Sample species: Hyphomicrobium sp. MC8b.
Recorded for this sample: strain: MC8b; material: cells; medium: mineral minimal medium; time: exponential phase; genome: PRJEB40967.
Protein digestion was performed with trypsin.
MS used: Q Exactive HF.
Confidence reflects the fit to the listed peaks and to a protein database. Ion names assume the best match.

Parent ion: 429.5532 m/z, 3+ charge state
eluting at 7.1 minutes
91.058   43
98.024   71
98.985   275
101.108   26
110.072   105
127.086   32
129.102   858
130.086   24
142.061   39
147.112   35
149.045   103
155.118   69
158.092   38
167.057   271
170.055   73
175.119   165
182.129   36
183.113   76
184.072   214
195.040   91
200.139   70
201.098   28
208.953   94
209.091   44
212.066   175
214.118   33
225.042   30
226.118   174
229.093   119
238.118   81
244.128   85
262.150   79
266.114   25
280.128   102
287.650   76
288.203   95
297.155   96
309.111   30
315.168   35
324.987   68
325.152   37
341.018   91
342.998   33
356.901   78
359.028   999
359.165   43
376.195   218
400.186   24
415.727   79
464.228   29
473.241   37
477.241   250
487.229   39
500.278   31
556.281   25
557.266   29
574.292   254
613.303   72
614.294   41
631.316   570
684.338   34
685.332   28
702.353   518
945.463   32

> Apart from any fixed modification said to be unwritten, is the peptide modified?
Modifications to report: none.

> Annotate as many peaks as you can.
631.316 y6, 702.353 y7, 574.292 y5, 477.241 y4, 376.195 y3, 212.066 b2-17, 226.118 AGP internal, 175.119 y1, 229.093 b2, 415.727 y8^2, 262.150 y2, 287.650 y5^2, 613.303 y6-18, 359.165 y3-17, 614.294 y6-17, 158.092 y1-17, 325.152 b3-17, 473.241 y9^2, 315.168 DKA internal, 684.338 y7-18, 557.266 y5-17, 201.098 a2, 685.332 y7-17, 101.108 immonium K, 556.281 y5-18

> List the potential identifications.
#1 NNIDKAGPTNSR (confident, 99%)

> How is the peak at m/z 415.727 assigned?
What appears at m/z 415.727 is y8^2, namely the last 8 residues (KAGPTNSR), charge 2+.